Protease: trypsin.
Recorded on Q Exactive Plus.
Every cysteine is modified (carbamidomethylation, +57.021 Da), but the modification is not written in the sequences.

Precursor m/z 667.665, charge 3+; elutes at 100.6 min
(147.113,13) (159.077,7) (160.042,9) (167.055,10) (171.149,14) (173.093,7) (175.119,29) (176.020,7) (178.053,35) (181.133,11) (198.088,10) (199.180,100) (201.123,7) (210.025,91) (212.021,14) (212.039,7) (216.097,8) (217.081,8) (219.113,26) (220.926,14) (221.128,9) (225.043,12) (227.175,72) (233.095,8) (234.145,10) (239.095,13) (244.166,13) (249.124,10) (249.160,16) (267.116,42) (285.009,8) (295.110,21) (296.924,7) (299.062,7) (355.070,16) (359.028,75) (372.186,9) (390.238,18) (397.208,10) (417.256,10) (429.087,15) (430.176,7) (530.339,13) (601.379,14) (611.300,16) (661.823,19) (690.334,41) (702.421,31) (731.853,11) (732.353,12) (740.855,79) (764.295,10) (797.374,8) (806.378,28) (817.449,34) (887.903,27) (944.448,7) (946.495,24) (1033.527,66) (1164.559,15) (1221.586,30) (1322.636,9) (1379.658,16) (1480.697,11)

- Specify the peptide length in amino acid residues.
  Its length is 18 residues.

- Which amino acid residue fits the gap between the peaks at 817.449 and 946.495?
  gap=129.046; residue=glutamate (E); residue mass=129.043

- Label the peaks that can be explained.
  175.119	y1+
417.256	y3+
530.339	y4+
601.379	y5+
702.421	y6+
817.449	y7+
946.495	y8+
1033.527	y9+
1164.559	y10+
1221.586	y11+
611.300	y11++
1322.636	y12+
661.823	y12++
1379.658	y13+
690.334	y13++
1480.697	y14+
740.855	y14++
806.378	y15++
887.903	y16++
944.448	y17++
227.175	b2+
390.238	b3+
731.853	y14-H2O++
797.374	y15-H2O++
199.180	a2+
159.077	internal-TG
173.093	internal-TA
198.088	internal-GTG-H2O
216.097	internal-GTG
217.081	internal-SE
233.095	internal-MT
267.116	internal-YM-CO
295.110	internal-YM
732.353	y14-H2O++ isotope

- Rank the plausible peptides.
  LLYMTGTGMSEDTALNKR
Probability correct: 99%
Also possible: none found

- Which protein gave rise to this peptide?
  11-beta-hydroxysteroid dehydrogenase 1A (HSD1, P0DKC5), residues 308 to 325 (other genes whose proteins hold it: 1).